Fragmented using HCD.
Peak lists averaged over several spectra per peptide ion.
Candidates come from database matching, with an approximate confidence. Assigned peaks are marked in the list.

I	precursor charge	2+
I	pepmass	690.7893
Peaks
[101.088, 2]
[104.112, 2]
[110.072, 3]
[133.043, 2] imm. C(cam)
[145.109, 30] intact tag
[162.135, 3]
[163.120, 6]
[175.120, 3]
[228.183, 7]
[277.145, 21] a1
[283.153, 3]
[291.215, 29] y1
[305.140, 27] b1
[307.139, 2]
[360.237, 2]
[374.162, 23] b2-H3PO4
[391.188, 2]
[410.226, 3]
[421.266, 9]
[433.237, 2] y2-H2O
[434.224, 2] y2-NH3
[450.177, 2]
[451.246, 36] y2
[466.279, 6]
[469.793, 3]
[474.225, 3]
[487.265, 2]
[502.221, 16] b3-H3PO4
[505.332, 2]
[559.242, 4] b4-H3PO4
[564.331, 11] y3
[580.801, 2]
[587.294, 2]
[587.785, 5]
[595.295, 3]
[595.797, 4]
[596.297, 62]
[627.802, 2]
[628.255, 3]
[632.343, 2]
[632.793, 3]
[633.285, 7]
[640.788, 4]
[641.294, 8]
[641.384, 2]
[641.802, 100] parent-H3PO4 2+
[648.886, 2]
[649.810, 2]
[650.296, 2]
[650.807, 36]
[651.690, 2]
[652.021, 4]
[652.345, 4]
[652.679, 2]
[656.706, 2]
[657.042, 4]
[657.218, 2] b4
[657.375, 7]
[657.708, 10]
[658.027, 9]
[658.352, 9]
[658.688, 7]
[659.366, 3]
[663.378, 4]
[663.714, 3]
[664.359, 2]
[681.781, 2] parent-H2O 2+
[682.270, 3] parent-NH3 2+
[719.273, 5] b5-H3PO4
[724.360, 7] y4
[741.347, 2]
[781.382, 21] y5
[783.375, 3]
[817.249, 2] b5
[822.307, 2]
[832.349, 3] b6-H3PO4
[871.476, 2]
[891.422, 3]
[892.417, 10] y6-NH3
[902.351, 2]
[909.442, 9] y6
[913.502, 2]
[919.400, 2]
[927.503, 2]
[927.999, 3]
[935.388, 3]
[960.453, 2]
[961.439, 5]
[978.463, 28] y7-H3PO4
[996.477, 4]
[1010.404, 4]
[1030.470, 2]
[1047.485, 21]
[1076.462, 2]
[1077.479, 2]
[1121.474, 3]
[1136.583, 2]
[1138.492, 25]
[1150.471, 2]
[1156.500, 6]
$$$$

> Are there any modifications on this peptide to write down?
Yes, specifically an iTRAQ 4-plex tag on the N-terminus, carbamidomethylation on C1, phosphorylation on S2, carbamidomethylation on C5, carbamidomethylation on C7 and an iTRAQ 4-plex tag on K8.

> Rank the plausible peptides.
[+144.1021]-C[+57.0215]S[+79.9663]QGC[+57.0215]IC[+57.0215]K[+144.1021]
How sure: near certain